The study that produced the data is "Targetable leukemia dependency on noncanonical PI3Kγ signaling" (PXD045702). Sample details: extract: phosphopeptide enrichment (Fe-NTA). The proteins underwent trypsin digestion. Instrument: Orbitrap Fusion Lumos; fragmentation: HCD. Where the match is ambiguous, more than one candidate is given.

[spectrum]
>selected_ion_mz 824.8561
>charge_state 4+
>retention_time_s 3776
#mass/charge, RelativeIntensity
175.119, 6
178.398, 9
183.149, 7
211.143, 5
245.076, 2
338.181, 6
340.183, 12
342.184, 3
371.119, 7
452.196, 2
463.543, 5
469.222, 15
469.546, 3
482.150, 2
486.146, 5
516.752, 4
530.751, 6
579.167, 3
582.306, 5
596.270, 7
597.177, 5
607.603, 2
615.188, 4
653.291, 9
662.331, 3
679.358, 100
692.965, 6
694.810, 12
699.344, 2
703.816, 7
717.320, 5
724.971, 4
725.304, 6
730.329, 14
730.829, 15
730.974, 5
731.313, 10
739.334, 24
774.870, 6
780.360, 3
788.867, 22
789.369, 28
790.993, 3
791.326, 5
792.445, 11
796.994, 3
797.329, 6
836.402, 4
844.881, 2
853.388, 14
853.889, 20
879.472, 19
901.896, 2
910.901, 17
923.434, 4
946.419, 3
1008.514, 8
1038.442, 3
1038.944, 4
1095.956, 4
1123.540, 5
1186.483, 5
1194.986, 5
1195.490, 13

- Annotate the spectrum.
  175.119 (y1 +R), 338.181 (y2 +Y), 469.222 (y3 +M), 582.306 (y4 +I), 679.358 (y5 +P), 340.183 (y5++), 792.445 (y6 +I), 879.472 (y7 +S), 1008.514 (y8 +E), 1123.540 (y9 +D), 699.344 (b3 +[+304.2071]-SC[+57.0215]F), 836.402 (b4 +H), 923.434 (b5 +S), 530.751 (b6++ +H), 596.270 (b7++ +M), 653.291 (b8++ +N), 703.816 (b9++ +T), 469.546 (b9+++), 739.334 (b10++ +A), 788.867 (b11++ +V), 853.388 (b12++ +E), 910.901 (b13++ +D), 607.603 (b13+++), 946.419 (b14++ +A), 452.196 (y3-NH3), 662.331 (y5-NH3), 694.810 (b9-H2O++), 730.329 (b10-H2O++), 780.360 (b11-NH3++), 844.881 (b12-NH3++), 901.896 (b13-H2O++), 1038.442 (b16-H3PO4++), 1095.956 (b17-H3PO4++), 183.149 (internal IP-CO), 211.143 (internal IP), 245.076 (internal ED), 342.184 (internal PIM), 730.829 (b10-H2O++ isotope), 789.369 (b11++ isotope), 853.889 (b12++ isotope), 1038.944 (b16-H3PO4++ isotope)

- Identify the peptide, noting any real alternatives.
  [+304.2071]-SC[+57.0215]FHSHMNTAVEDAS[+79.9663]DDESIPIMYR
Confidence in the match: 99%
Competing matches: none

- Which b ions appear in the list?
  b3, b4, b5, b6, b7, b8, b9, b10, b11, b12, b13 and b14.

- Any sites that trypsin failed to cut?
  Zero.

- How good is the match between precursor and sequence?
  The theoretical value, m/z 824.8559, yields a relative error of +0.2 ppm.